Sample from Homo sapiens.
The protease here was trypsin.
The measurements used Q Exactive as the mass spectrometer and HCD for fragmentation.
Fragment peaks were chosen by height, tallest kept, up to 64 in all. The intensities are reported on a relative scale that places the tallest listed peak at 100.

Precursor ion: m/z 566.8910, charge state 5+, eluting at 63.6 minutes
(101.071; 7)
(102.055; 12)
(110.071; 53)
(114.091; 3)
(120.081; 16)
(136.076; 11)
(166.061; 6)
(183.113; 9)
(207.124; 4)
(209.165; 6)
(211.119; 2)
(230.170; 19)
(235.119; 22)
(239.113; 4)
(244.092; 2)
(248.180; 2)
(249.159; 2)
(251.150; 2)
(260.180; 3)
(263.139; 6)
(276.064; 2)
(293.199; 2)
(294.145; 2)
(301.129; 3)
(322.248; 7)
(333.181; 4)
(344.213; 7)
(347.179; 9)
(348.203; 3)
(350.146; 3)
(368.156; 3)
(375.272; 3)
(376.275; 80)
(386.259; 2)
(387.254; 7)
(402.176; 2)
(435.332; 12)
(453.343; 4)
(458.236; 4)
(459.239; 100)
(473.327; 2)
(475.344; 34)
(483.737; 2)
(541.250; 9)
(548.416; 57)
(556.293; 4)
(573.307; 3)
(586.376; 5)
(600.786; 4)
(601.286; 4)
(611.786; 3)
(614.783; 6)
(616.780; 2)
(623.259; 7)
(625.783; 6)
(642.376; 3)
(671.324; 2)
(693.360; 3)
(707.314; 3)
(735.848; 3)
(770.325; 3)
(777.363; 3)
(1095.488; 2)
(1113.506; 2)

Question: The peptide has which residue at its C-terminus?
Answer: Lysine, i.e. K.

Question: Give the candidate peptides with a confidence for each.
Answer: (+229.16)-NDPHLC(+57.02)DFIETHYLNEQVK(+229.16) [almost certain, 99%]

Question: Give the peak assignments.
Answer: imm Q at 101.071, imm E at 102.055, imm H at 110.071, imm F at 120.081, imm Y at 136.076, internal PH-CO at 207.124, internal TH-CO at 211.119, tag ion at 230.170, internal PH at 235.119, internal TH at 239.113, internal NE at 244.092, internal HL at 251.150, internal C(+57.02)D at 276.064, internal HY at 301.129, b1 at 344.213, b4(2+) at 347.179, internal PHL at 348.203, internal DPH at 350.146, internal ETH at 368.156, y1 at 376.275, internal THY at 402.176, b2 at 459.239, y2 at 475.344, b6(2+) at 483.737, b7(2+) at 541.250, b3 at 556.293, y3-NH3 at 586.376, b8(2+) at 614.783, internal PHLC(+57.02)D at 623.259, b9(2+) at 671.324, b10(2+) at 735.848, internal PHLC(+57.02)DF at 770.325, b11-H2O(2+) at 777.363